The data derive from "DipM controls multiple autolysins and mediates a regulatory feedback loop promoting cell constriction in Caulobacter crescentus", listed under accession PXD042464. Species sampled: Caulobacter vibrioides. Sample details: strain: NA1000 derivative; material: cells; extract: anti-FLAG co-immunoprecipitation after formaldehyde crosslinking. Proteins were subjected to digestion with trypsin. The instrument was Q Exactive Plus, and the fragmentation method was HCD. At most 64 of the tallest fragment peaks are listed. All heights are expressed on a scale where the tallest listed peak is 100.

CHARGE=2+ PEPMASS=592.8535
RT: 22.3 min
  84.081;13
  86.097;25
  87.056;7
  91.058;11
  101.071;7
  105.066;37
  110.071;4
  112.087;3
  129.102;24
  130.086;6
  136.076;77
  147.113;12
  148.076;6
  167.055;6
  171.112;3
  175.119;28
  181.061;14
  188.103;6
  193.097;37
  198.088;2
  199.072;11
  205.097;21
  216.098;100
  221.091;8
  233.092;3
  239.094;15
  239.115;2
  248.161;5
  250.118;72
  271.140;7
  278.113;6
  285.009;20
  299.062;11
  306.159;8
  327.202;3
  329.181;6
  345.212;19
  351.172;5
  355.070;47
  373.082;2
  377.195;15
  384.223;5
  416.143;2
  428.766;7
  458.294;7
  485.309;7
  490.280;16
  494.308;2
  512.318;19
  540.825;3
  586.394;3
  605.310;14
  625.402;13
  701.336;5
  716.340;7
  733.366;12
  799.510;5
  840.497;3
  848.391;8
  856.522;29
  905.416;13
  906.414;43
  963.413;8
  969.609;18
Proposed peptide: SQLGGGVKLPTK
Certainty: high, 99%
Not ruled out: none found
Precursor error: -0.0 ppm | Matched intensity: 34% | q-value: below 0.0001 | Measured neutral mass: 1183.692 Da | Order not fixed by the main ion series: S1-Q2, G5-V7
Explained peaks: 84.08 Imm-K-NH3, 86.10 Imm-L/I, 101.07 Imm-Q, 129.10 y1-H2O, 130.09 y1-NH3, 147.11 y1, 188.10 a2, 198.09 b2-H2O, 199.07 b2-NH3, 216.10 b2, 248.16 y2, 271.14 GGGV internal, 327.20 y3-H2O, 329.18 b3, 345.21 y3, 428.77 y9(2+), 458.29 y4, 485.31 y10(2+), 540.83 y11-NH3(2+), 586.39 y5, 799.51 y8, 840.50 b9, 856.52 y9, 969.61 y10